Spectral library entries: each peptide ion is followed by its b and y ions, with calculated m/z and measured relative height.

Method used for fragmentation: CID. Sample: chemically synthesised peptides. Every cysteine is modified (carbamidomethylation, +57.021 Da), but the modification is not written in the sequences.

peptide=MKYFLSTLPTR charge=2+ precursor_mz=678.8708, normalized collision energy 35
260.1427,210 "b2"
276.1666,11 "y2"
294.1792,6 "y5(2+)"
342.1829,3 "b5(2+)"
373.2194,355 "y3"
423.2061,286 "b3"
436.2227,4 "b7(2+)"
486.3035,209 "y4"
492.7648,5 "b8(2+)"
549.3031,11 "y9(2+)"
570.2745,193 "b4"
587.3511,236 "y5"
613.3506,153 "y10(2+)"
674.3832,432 "y6"
683.3585,40 "b5"
770.3906,125 "b6"
787.4672,488 "y7"
871.4382,100 "b7"
934.5356,615 "y8"
984.5223,263 "b8"
1081.5751,5 "b9"
1097.5990,999 "y9"
1182.6228,23 "b10"
1225.6940,21 "y10"

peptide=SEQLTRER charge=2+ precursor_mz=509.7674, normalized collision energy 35
175.1190,278 "y1"
217.0819,121 "b2"
281.1588,11 "y4(2+)"
304.1616,77 "y2"
337.7008,38 "y5(2+)"
345.1405,157 "b3"
358.1903,9 "b6(2+)"
401.7301,999 "y6(2+)"
458.2245,78 "b4"
460.2627,124 "y3"
466.2514,109 "y7(2+)"
559.2722,49 "b5"
561.3104,94 "y4"
674.3944,51 "y5"
715.3734,137 "b6"
802.4530,31 "y6"
844.4159,480 "b7"
931.4955,1 "y7"

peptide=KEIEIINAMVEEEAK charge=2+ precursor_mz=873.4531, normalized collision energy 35
258.1448,40 "b2"
347.1925,38 "y3"
371.2289,124 "b3"
418.1969,6 "y7(2+)"
420.7449,4 "b7(2+)"
456.2635,15 "b8(2+)"
476.2351,97 "y4"
500.2715,108 "b4"
510.7370,9 "y9(2+)"
567.2790,15 "y10(2+)"
571.3179,18 "b10(2+)"
605.2777,181 "y5"
613.3555,300 "b5"
635.8392,8 "b11(2+)"
688.3423,13 "y12(2+)"
700.3605,34 "b12(2+)"
704.3461,215 "y6"
726.4396,366 "b6"
764.8818,34 "b13(2+)"
800.4004,23 "b14(2+)"
809.4056,93 "y14(2+)"
835.3866,313 "y7"
840.4825,140 "b7"
906.4237,300 "y8"
911.5197,115 "b8"
1020.4666,999 "y9"
1042.5602,135 "b9"
1133.5507,898 "y10"
1141.6285,197 "b10"
1246.6348,442 "y11"
1270.6711,118 "b11"
1375.6774,290 "y12"
1399.7137,76 "b12"
1488.7615,359 "y13"
1528.7563,152 "b13"
1599.7935,121 "b14"
1617.8040,136 "y14"

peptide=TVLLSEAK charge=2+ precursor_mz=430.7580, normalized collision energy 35
147.1128,4 "y1"
201.1234,291 "b2"
218.1499,29 "y2"
274.1579,1 "y5(2+)"
314.2074,77 "b3"
330.7000,21 "y6(2+)"
347.1925,13 "y3"
380.2342,3 "y7(2+)"
434.2245,3 "y4"
514.3235,6 "b5"
547.3086,118 "y5"
643.3661,12 "b6"
660.3926,999 "y6"
714.4033,5 "b7"
759.4611,3 "y7"

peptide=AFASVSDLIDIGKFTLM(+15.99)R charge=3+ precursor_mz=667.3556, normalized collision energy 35
218.1228,5 "y3(2+)"
219.1128,61 "b2"
290.1499,31 "b3"
322.1544,14 "y2"
342.1809,17 "y5(2+)"
377.1819,34 "b4"
406.2284,7 "y6(2+)"
435.2384,44 "y3"
476.2504,50 "b5"
491.2811,36 "y8(2+)"
536.2861,91 "y4"
563.2824,22 "b6"
605.3367,133 "y10(2+)"
659.3561,383 "b13(2+)"
661.8787,31 "y11(2+)"
678.3093,26 "b7"
683.3545,41 "y5"
719.3922,98 "y12(2+)"
732.8903,49 "b14(2+)"
762.9081,555 "y13(2+)"
783.4141,21 "b15(2+)"
791.3934,52 "b8"
811.4495,42 "y6"
812.4424,197 "y14(2+)"
855.9584,499 "y15(2+)"
868.4709,31 "y7"
891.4769,999 "y16(2+)"
904.4775,42 "b9"
913.4739,55 "b17(2+)"
965.0112,27 "y17(2+)"
1019.5044,16 "b10"
1096.5819,11 "y9"
1132.5885,6 "b11"
1189.6100,4 "b12"
1209.6660,1 "y10"
1317.7048,1 "b13"

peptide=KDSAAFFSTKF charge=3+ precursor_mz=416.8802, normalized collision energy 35
166.0842,190 "b3(2+)"
166.0863,190 "y1"
198.1181,1 "y3(2+)"
237.1214,14 "b5(2+)"
241.6341,51 "y4(2+)"
244.1292,10 "b2"
294.1812,32 "y2"
310.6556,113 "b6(2+)"
315.1683,347 "y5(2+)"
331.1612,7 "b3"
384.1898,322 "b7(2+)"
388.7025,140 "y6(2+)"
395.2289,129 "y3"
402.1983,61 "b4"
424.2211,4 "y7(2+)"
427.7058,53 "b8(2+)"
473.2354,401 "b5"
478.2296,22 "b9(2+)"
482.2609,580 "y4"
503.2556,21 "y9(2+)"
542.2771,999 "b10(2+)"
560.7691,19 "y10(2+)"
620.3038,439 "b6"
629.3293,201 "y5"
767.3723,47 "b7"
776.3978,6 "y6"
854.4043,3 "b8"
955.4520,22 "b9"
1083.5470,1 "b10"

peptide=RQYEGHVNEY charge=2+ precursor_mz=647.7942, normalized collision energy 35
182.0812,1 "y1"
285.1670,10 "b2"
311.1237,12 "y2"
331.1506,2 "y5(2+)"
386.1803,141 "b6(2+)"
425.1667,50 "y3"
435.7145,92 "b7(2+)"
448.2303,22 "b3"
492.7359,420 "b8(2+)"
524.2351,20 "y4"
557.2573,999 "b9(2+)"
577.2729,97 "b4"
634.2944,48 "b5"
661.2940,15 "y5"
718.3155,46 "y6"
771.3533,183 "b6"
847.3581,12 "y7"
870.4217,336 "b7"
984.4646,27 "b8"
1010.4214,8 "y8"
1113.5072,1 "b9"
1138.4800,3 "y9"

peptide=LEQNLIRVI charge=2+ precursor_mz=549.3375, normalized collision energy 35
231.1703,226 "y2"
243.1339,148 "b2"
307.2234,1 "y5(2+)"
371.1925,88 "b3"
387.2714,999 "y3"
428.2742,350 "y7(2+)"
434.2560,466 "b7(2+)"
483.7902,520 "b8(2+)"
485.2354,68 "b4"
492.7955,70 "y8(2+)"
500.3555,691 "y4"
598.3195,343 "b5"
613.4396,109 "y5"
711.4036,298 "b6"
727.4825,199 "y6"
855.5411,262 "y7"
867.5047,547 "b7"
966.5731,65 "b8"
984.5837,16 "y8"

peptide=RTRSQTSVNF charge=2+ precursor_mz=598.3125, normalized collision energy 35
258.1561,73 "b2"
280.1292,447 "y2"
315.1775,151 "b5(2+)"
365.7014,194 "b6(2+)"
379.1976,91 "y3"
409.2174,435 "b7(2+)"
414.2572,258 "b3"
458.7516,727 "b8(2+)"
466.2296,96 "y4"
501.2892,111 "b4"
520.2620,84 "y9(2+)"
567.2773,999 "y5"
629.3478,79 "b5"
695.3359,94 "y6"
730.3954,22 "b6"
782.3679,310 "y7"
817.4275,16 "b7"
916.4959,60 "b8"
938.4690,110 "y8"
1030.5388,78 "b9"
1039.5167,199 "y9"

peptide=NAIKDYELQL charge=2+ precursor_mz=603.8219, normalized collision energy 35
186.0873,31 "b2"
260.1605,81 "y2"
299.1714,155 "b3"
353.1819,12 "b6(2+)"
373.2445,59 "y3"
417.7032,15 "b7(2+)"
427.2664,12 "b4"
474.2453,219 "b8(2+)"
502.2871,59 "y4"
511.2819,5 "y8(2+)"
538.2745,999 "b9(2+)"
542.2933,17 "b5"
546.8004,41 "y9(2+)"
665.3505,8 "y5"
705.3566,55 "b6"
780.3774,21 "y6"
834.3992,231 "b7"
908.4724,150 "y7"
947.4833,280 "b8"
1021.5565,71 "y8"
1075.5419,39 "b9"
1092.5935,1 "y9"